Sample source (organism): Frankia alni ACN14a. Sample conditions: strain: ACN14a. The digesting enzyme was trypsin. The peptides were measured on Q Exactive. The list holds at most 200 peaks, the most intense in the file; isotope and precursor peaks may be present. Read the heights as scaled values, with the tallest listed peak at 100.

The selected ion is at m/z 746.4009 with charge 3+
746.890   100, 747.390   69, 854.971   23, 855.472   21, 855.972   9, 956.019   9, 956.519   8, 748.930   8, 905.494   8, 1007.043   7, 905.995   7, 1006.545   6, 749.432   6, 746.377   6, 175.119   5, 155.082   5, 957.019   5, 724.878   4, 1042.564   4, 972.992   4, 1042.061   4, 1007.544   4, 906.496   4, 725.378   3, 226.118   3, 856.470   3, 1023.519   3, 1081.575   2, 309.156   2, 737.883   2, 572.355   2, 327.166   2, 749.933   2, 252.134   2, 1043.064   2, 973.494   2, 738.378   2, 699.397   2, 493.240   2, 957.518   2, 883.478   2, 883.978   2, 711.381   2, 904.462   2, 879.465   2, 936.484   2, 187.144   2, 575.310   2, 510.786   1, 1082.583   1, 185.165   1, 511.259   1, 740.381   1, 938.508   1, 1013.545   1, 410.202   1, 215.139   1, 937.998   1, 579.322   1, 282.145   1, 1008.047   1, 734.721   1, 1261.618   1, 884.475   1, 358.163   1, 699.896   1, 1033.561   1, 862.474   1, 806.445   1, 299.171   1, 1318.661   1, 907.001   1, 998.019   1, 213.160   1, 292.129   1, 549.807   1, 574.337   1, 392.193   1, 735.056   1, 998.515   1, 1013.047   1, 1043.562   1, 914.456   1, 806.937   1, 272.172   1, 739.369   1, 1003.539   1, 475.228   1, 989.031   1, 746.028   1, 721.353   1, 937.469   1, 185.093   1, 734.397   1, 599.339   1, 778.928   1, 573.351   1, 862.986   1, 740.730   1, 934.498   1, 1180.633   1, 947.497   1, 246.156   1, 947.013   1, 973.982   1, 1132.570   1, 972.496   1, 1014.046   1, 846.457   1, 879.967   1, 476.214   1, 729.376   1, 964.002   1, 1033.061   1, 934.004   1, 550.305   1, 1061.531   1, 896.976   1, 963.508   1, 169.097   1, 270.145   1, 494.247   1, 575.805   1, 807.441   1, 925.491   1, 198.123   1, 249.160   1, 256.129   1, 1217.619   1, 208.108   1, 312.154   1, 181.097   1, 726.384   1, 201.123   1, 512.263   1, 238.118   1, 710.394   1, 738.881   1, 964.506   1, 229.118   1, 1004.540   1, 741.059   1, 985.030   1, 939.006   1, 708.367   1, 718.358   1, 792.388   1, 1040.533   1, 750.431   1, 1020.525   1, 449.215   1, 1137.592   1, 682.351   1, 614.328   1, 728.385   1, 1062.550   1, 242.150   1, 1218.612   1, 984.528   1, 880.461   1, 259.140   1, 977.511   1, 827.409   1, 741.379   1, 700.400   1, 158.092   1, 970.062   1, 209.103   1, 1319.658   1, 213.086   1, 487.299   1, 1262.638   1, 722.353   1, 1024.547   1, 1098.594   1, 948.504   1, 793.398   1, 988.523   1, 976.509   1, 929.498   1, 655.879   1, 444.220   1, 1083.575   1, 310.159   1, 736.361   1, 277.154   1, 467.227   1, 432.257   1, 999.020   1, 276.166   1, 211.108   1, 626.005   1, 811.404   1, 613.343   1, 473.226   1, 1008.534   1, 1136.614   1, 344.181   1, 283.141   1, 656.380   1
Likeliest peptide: GPATTTPDVSIVPTGRDNIAVR, 0.99
Molecular formula: C95H161N29O33
Monoisotopic mass: 2236.1812 Da
Precursor mass error: -0.1 ppm
Explained intensity: 41%
From protein: 4-diphosphocytidyl-2-C-methyl-D-erythritol kinase (ispE, Q0RCC7)
Protein's organism: Frankia alni
Neutral mass: 2236.181 Da
Order not fixed by the main ion series: G1-P2, P13-D17, N18-V21
Explained peaks: 155.08 b2; 158.09 y1-NH3; 169.10 internal-PA; 175.12 y1; 185.09 internal-PD-CO; 185.17 internal-IV-CO; 198.12 a3; 201.12 internal-SI; 208.11 b3-H2O; 213.09 internal-PD; 213.16 internal-IV; 226.12 b3; 238.12 internal-PTG-H2O; 252.13 internal-PAT-H2O; 256.13 internal-PTG; 270.15 internal-PAT; 299.17 a4; 309.16 b4-H2O; 310.16 b4-H2O+i; 312.15 internal-PDV; 327.17 b4; 410.20 b5-H2O; 549.81 y10^2; 550.31 y10^2+i; 572.36 y5; 599.34 y11^2; 655.88 y12^2; 656.38 y12^2+i; 699.40 y13^2; 699.90 y13^2+i; 700.40 y13^2+2i; 740.73 precursor-NH3^3; 741.06 precursor-NH3^3+i; 748.93 y14^2; 749.43 y14^2+i; 749.93 y14^2+2i; 750.43 y14^2+3i; 806.45 y15^2; 846.46 y16-NH3^2; 854.97 y16^2; 855.47 y16^2+i; 855.97 y16^2+2i; 856.47 y16^2+3i; 883.48 y8-NH3; 884.48 y8-NH3+i; 896.98 y17-NH3^2; 905.49 y17^2; 906.00 y17^2+i; 906.50 y17^2+2i; 907.00 y17^2+3i; 947.01 y18-H2O^2; 947.50 y18-NH3^2; 956.02 y18^2; 956.52 y18^2+i; 957.02 y18^2+2i; 957.52 y18^2+3i; 984.53 y9-NH3; 1006.55 y19^2; 1007.04 y19^2+i; 1007.54 y19^2+2i; 1008.05 y19^2+3i; 1033.06 y20-H2O^2; 1033.56 y20-H2O^2+i; 1040.53 b11; 1042.06 y20^2; 1042.56 y20^2+i; 1043.06 y20^2+2i; 1043.56 y20^2+3i; 1081.58 y10-NH3; 1082.58 y10-NH3+i; 1098.59 y10
Looks chimeric with: TLEEVGREFGVTR [z=2] - 215.14 b2; 276.17 y2; 344.18 b3; 432.26 y4; 473.23 b4; 579.32 y5; 708.37 y6; 914.46 b8; 1061.53 b9; 1217.62 b11; 1318.66 b12